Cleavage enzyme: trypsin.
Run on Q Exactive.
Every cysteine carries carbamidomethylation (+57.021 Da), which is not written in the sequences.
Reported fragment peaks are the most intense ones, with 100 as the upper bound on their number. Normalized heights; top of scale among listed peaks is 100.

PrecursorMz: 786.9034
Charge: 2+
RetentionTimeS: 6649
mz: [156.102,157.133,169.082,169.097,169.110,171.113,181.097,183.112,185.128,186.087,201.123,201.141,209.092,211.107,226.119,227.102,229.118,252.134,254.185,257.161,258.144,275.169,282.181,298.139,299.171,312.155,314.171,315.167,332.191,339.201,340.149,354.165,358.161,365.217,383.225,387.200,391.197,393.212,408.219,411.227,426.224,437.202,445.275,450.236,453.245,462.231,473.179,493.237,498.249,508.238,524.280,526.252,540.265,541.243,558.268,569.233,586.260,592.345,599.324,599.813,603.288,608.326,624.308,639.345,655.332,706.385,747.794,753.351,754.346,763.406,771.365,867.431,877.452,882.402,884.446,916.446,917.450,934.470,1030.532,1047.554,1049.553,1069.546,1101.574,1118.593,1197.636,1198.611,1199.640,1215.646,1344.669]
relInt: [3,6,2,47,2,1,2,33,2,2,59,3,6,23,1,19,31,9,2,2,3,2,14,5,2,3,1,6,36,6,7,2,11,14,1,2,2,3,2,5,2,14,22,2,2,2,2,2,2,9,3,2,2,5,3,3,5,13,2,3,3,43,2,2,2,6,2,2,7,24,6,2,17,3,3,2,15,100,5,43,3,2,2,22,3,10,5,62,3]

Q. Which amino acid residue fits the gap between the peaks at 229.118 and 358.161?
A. The spacing of 129.043 matches glutamate (E), whose residue mass is 129.043.

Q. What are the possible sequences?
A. EVEPALGNGNFLGQK
Est. probability: 99%

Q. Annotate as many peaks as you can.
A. 157.133 is int(AL-CO), 169.097 is int(PA), 171.113 is int(LG), 185.128 is int(AL), 186.087 is int(GQ), 201.123 is a2, 209.092 is int(EP-H2O), 211.107 is b2-H2O, 227.102 is int(EP), 229.118 is b2, 257.161 is y2-H2O, 258.144 is y2-NH3, 275.169 is y2, 282.181 is int(PAL), 298.139 is int(EPA), 299.171 is int(LGQ), 315.167 is y3-NH3, 332.191 is y3, 339.201 is int(PALG), 340.149 is b3-H2O, 358.161 is b3, 437.202 is b4-H2O, 445.275 is y4, 453.245 is int(PALGN), 508.238 is b5-H2O, 524.280 is y10++, 526.252 is b5, 592.345 is y5, 599.813 is y12-NH3++, 608.326 is y12++, 706.385 is y6, 763.406 is y7, 877.452 is y8, 917.450 is y9-NH3, 934.470 is y9, 1030.532 is y10-NH3, 1047.554 is y10, 1101.574 is y11-NH3, 1118.593 is y11, 1198.611 is y12-NH3, 1215.646 is y12

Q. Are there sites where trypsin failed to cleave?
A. None were missed.

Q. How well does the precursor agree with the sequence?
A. We calculate m/z 786.9045, so the error is -1.3 ppm.

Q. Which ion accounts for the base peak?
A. At m/z 934.470: y9, corresponding to the last 9 residues (GNGNFLGQK), charge 1+.